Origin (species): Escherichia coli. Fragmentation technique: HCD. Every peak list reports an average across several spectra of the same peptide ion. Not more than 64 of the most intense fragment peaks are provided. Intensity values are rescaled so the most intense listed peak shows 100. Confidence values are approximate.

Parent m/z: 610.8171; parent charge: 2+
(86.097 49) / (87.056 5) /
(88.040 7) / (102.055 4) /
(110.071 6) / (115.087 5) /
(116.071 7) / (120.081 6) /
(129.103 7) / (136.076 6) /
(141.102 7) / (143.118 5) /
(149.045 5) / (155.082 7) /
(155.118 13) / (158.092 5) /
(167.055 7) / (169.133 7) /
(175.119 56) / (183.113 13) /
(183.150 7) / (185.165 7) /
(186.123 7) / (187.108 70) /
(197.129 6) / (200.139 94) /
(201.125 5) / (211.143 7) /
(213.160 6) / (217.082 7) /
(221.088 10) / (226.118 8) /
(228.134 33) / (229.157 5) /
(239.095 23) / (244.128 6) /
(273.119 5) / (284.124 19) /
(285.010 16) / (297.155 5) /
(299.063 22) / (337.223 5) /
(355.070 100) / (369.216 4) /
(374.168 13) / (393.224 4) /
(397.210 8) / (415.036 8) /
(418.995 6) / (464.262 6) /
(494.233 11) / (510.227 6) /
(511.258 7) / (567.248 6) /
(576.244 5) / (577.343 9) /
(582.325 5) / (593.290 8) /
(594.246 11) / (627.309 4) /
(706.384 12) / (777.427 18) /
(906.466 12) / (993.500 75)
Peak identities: 200.139 = a2; 993.500 = y9; 175.119 = y1; 86.097 = immonium L/I; 228.134 = b2; 777.427 = y7; 183.113 = int. IS-H2O; 706.384 = y6; 906.466 = y8; 577.343 = y5; 217.082 = int. SE; 464.262 = y4; 120.081 = immonium F; 201.125 = int. IS; 158.092 = y1-NH3; 297.155 = b3-H2O; 87.056 = a1; 102.055 = immonium E; 393.224 = y3
Top hit: NISEAELAFAR
Match probability: 0.99
Modified residues: none
Formula: C53H85N15O18
Calculated monoisotopic mass: 1219.6197 Da
Backbone bonds with an ion: 8 of 10
Order not fixed by the main ion series: N1-I2, F9-A10